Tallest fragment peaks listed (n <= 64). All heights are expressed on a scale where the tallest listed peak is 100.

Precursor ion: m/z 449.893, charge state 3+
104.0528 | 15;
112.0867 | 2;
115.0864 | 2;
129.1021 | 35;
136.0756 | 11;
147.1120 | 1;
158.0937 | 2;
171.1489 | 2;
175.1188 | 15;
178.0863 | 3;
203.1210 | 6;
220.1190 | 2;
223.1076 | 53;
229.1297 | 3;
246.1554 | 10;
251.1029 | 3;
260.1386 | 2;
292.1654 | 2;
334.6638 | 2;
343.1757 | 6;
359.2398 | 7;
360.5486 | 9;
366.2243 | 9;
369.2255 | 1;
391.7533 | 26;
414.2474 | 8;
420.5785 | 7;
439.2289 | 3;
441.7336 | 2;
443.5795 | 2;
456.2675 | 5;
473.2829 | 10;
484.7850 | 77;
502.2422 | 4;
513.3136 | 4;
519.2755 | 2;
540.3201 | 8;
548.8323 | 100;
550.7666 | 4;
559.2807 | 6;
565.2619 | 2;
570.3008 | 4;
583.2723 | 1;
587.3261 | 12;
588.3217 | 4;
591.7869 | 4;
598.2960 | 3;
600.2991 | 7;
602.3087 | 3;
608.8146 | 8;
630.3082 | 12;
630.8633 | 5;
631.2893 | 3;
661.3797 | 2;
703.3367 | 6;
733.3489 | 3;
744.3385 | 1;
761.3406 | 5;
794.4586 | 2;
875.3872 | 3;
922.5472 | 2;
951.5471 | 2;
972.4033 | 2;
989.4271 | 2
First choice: MVRDQMNNIAR
Probability correct: 0.99
Mods: none | Molecular formula: C53H94N20O17S2 | Bond coverage: 9 of 10 | Organism: Akkermansia muciniphila | Neutral mass: 1346.657 Da | Stretches of unproven order: R3-D4
Labelled peaks: 104.0528 [immonium M]; 175.1188 [y1]; 630.3082 [b5]; 587.3261 [y5]; 246.1554 [y2]; 473.2829 [y4]; 608.8146 [y10^2]; 600.2991 [y10-NH3^2]; 359.2398 [y3]; 559.2807 [y9^2]; 203.1210 [a2]; 761.3406 [b6]; 570.3008 [y5-NH3]; 502.2422 [b4]; 550.7666 [y9-NH3^2]; 602.3087 [a5]; 733.3489 [a6]; 875.3872 [b7]; 229.1297 [y2-NH3]; 112.0867 [immonium R-NH3]; 158.0937 [y1-NH3]; 989.4271 [b8]; 972.4033 [b8-NH3]

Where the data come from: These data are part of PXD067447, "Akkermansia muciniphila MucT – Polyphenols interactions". Organism(s): Akkermansia muciniphila ATCC BAA-835. Experimental condition: strain: MucT (ATCC BAA-835); material: cells; medium: basal medium; treatment: vehicle control; time: 12 h. Digest: trypsin. Data were collected with HCD fragmentation on Orbitrap Exploris 480.